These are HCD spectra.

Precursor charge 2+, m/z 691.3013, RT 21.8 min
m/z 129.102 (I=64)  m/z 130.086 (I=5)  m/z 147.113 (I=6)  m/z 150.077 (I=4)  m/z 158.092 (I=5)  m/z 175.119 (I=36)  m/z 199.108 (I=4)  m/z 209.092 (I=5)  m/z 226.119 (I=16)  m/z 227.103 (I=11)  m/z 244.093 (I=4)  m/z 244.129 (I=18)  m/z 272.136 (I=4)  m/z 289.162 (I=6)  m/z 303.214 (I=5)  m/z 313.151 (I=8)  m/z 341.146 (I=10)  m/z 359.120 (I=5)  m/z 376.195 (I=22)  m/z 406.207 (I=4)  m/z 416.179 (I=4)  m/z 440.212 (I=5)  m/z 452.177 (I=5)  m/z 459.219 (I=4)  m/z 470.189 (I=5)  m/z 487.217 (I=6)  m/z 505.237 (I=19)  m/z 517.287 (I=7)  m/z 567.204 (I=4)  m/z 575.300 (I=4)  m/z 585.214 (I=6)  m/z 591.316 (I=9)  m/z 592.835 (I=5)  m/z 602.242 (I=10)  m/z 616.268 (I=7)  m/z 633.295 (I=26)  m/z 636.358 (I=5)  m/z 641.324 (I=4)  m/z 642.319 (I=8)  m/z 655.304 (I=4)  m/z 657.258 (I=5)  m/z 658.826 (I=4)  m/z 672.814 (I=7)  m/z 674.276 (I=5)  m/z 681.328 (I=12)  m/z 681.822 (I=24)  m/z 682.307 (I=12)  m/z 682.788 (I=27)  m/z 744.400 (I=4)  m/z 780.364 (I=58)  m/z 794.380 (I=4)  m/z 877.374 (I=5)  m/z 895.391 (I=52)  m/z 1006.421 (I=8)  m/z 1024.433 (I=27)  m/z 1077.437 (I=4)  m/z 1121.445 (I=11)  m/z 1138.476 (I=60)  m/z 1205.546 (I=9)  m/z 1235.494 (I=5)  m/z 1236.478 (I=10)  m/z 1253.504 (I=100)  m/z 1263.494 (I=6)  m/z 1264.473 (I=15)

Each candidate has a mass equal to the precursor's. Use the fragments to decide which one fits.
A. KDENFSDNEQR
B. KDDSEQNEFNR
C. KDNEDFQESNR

C, that is, KDNEDFQESNR.

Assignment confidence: almost certain
Assignments: 158.09 y(1)-NH3 | 175.12 y(1) | 226.12 b(2)-H2O | 227.10 b(2)-NH3 | 244.09 internal NE | 244.13 b(2) | 272.14 y(2)-NH3 | 289.16 y(2) | 341.15 b(3)-NH3 | 359.12 internal DNE | 376.20 y(3) | 459.22 a(4) | 470.19 b(4)-NH3 | 487.22 b(4) | 505.24 y(4) | 585.21 b(5)-NH3 | 602.24 b(5) | 616.27 y(5)-NH3 | 633.30 y(5) | 682.79 precursor-NH3²⁺ | 780.36 y(6) | 877.37 b(7) | 895.39 y(7) | 1006.42 b(8) | 1024.43 y(8) | 1121.45 y(9)-NH3 | 1138.48 y(9) | 1235.49 y(10)-H2O | 1236.48 y(10)-NH3 | 1253.50 y(10)